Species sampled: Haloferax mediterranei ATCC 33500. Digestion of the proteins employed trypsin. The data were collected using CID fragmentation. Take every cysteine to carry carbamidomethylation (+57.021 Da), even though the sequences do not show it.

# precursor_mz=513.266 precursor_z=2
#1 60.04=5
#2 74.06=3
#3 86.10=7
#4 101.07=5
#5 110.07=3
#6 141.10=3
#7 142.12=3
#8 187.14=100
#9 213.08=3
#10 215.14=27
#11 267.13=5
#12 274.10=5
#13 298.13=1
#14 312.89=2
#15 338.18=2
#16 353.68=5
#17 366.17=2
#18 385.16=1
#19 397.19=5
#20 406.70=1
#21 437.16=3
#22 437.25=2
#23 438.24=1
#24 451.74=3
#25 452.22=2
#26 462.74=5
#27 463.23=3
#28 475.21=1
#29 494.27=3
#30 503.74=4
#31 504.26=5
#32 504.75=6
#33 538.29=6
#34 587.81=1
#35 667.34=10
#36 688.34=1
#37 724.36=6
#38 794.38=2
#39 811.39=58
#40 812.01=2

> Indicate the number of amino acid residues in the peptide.
9 residues long.

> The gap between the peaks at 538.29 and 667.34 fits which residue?
Delta = 129.05; match: glutamate (E) (residue mass 129.04).

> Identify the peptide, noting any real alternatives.
TLSGETVYR, 0.99

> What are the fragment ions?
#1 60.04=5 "imm S"
#2 74.06=3 "?"
#3 86.10=7 "imm L/I"
#4 101.07=5 "?"
#5 110.07=3 "?"
#6 141.10=3 "?"
#7 142.12=3 "?"
#8 187.14=100 "a2"
#9 213.08=3 "?"
#10 215.14=27 "b2"
#11 267.13=5 "?"
#12 274.10=5 "?"
#13 298.13=1 "?"
#14 312.89=2 "?"
#15 338.18=2 "y2"
#16 353.68=5 "y6-H2O++"
#17 366.17=2 "?"
#18 385.16=1 "?"
#19 397.19=5 "y7-H2O++"
#20 406.70=1 "?"
#21 437.16=3 "?"
#22 437.25=2 "y3"
#23 438.24=1 "?"
#24 451.74=3 "?"
#25 452.22=2 "?"
#26 462.74=5 "y8++"
#27 463.23=3 "?"
#28 475.21=1 "?"
#29 494.27=3 "?"
#30 503.74=4 "?"
#31 504.26=5 "p-H2O++"
#32 504.75=6 "p-NH3++"
#33 538.29=6 "y4"
#34 587.81=1 "?"
#35 667.34=10 "y5"
#36 688.34=1 "b7"
#37 724.36=6 "y6"
#38 794.38=2 "?"
#39 811.39=58 "y7"
#40 812.01=2 "?"

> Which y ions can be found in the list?
y2, y3, y4, y5, y6, y7 and y8.

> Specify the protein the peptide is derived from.
Right-handed parallel beta-helix repeat-containing protein (HFX_6067, I3RAD4), residues 76 to 84.